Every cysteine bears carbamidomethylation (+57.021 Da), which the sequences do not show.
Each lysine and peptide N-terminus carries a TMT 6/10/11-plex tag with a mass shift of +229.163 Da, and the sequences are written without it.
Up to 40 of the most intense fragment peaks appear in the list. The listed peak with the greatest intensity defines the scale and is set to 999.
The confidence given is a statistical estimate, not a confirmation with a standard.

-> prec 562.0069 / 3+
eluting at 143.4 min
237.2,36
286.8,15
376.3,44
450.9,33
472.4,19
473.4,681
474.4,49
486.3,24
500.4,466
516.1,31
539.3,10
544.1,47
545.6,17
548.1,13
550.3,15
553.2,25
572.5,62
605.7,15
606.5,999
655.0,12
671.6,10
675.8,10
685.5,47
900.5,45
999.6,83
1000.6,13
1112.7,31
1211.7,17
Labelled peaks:
376.3  y1
473.4  y2
237.2  y2++
572.5  y3
685.5  y4
900.5  b6
999.6  b7
500.4  b7++
1112.7  b8
1211.7  b9
606.5  b9++
474.4  y2 M+1
1000.6  b7 M+1
Rank 1: NVDLNDVLVPK
Estimated confidence: 0.99
Modified residues: only the fixed ones | Chemical formula: C70[13C]8H132N16[15N]2O22 | Precursor error: +1.0 ppm | Share of listed intensity explained: 90% | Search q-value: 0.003 | Source protein: Ribosomal biogenesis protein LAS1L (LAS1L, Q9Y4W2) | Taxon: Homo sapiens | Order taken from the database: N1-D6

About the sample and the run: Sample from Homo sapiens. The sample: run type: fraction series; strain: Jurkat; material: cells; health: T-cell acute lymphoblastic leukemia cell line; time: 4 hours; tmt channels: vehicle (DMSO) x3, ALV1 1 µM, ALV2 1 µM; fraction: 15. Protein digestion was performed with trypsin. Instrument: Orbitrap Fusion Lumos; fragmentation: CID. The fragment scans are low resolution (about ±0.5 m/z).